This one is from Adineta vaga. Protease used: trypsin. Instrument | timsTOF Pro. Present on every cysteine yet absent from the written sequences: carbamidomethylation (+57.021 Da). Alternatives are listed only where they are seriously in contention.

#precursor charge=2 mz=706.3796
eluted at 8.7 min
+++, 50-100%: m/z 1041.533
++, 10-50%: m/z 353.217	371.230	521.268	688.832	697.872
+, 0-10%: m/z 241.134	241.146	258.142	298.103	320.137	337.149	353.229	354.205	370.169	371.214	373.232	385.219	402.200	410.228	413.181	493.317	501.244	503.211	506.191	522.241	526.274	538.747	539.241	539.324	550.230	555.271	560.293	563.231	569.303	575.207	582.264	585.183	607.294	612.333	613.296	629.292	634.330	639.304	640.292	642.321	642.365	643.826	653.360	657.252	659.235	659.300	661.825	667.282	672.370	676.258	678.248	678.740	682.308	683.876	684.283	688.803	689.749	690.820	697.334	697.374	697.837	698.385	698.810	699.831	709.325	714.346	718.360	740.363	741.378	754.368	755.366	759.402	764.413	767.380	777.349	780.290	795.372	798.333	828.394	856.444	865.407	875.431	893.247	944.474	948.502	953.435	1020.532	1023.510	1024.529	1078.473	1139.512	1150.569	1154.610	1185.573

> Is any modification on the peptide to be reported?
No modifications to list.

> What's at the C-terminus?
K, that is, lysine.

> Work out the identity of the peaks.
385.22 y3; 672.37 y6; 759.40 y7; 944.47 y9; 1041.53 y10; 521.27 y10²⁺; 1154.61 y11; 258.14 b2; 371.23 b3; 539.32 b5; 653.36 b6; 741.38 y7-H2O; 1023.51 y10-H2O; 569.30 y11-NH3²⁺; 353.22 b3-H2O; 354.21 b3-NH3; 697.37 p-H2O²⁺; 697.87 p-NH3²⁺; 370.17 int(PANS); 402.20 int(NSIS); 413.18 int(SSHT)

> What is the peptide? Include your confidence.
EKIPANSISSHTK
Probability: 0.99
Also possible: n/a

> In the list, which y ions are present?
y3, y6, y7, y9, y10 and y11.

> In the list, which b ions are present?
b2, b3, b5 and b6.

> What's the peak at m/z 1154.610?
m/z 1154.610 is y11: the last 11 residues (IPANSISSHTK), charge 1+.

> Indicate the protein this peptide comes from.
Splicing factor 3A subunit 1 (BJG266_LOCUS29430, A0A814ZP21, Adineta steineri), residues 467 to 479 (other genes whose proteins hold it: 4).